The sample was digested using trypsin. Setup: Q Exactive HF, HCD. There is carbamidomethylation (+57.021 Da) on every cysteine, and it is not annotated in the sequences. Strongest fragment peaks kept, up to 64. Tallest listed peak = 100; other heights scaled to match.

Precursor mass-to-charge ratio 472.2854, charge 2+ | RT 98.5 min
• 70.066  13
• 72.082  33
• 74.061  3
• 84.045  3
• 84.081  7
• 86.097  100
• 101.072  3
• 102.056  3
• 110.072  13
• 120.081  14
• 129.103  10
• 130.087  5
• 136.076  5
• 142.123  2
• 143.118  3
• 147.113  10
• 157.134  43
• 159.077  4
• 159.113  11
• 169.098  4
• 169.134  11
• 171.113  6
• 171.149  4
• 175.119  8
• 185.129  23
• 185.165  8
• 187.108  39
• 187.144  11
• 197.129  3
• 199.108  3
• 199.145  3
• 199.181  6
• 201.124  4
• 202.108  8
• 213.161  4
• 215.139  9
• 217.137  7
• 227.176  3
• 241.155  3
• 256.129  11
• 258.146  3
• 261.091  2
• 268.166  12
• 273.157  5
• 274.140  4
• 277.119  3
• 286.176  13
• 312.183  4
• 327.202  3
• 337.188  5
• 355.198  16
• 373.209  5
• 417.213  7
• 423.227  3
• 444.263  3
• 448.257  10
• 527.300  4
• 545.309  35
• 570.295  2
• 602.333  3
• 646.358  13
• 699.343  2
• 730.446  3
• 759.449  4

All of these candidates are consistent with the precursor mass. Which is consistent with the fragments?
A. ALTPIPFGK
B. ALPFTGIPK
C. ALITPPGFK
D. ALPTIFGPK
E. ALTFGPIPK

Candidate C: ALITPPGFK.

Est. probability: 99%
Peak identities:
147.113: y1
448.257: y4
545.309: y5
273.157: y5^2
646.358: y6
759.449: y7
185.129: b2
129.103: y1-H2O
130.087: y1-NH3
157.134: a2
171.113: int TP-CO
187.144: int IT-CO
197.129: int IT-H2O
199.108: int TP
199.181: int LI-CO
215.139: int IT
227.176: int LI
70.066: imm(P)
74.061: imm(T)
84.081: imm(K-NH3)
86.097: imm(L/I)
120.081: imm(F)